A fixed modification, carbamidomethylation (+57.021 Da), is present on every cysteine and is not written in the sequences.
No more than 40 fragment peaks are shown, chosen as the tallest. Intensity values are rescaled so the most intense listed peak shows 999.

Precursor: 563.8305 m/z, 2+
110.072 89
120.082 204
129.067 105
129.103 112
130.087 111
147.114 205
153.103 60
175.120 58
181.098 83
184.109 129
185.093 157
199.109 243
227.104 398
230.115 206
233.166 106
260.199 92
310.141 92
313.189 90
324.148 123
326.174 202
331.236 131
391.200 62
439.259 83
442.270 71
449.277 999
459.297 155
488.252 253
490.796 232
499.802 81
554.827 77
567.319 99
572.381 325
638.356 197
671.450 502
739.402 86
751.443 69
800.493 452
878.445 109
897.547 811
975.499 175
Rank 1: GATPEVLQALK - confident, 99%
Formula: C50H87N13O16 | Calculated monoisotopic mass: 1125.6394 Da | Matched intensity: 77% | Backbone bonds with an ion: 9 of 10 | Precursor neutral mass: 1125.646 Da
Peak identities: y_1 +K at 147.114 | y_2 +L at 260.199 | y_3 +A at 331.236 | y_4 +Q at 459.297 | y_5 +L at 572.381 | y_6 +V at 671.450 | y_7 +E at 800.493 | y_8 +P at 897.547 | y_8^2+ at 449.277 | y_9^2+ +T at 499.802 | b_2 +GA at 129.067 | b_3 +T at 230.115 | y_1-H2O at 129.103 | y_1-NH3 at 130.087 | y_4-NH3 at 442.270 | y_9-H2O^2+ at 490.796 | p-H2O^2+ at 554.827 | internal TP-H2O at 181.098 | internal TP at 199.109 | internal PE at 227.104 | internal LQA at 313.189 | internal PEV at 326.174 | internal PEVL at 439.259 | internal PEVLQ at 567.319 | internal PEVLQA at 638.356

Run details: The sample under study is from Homo sapiens. The fragments were produced by HCD.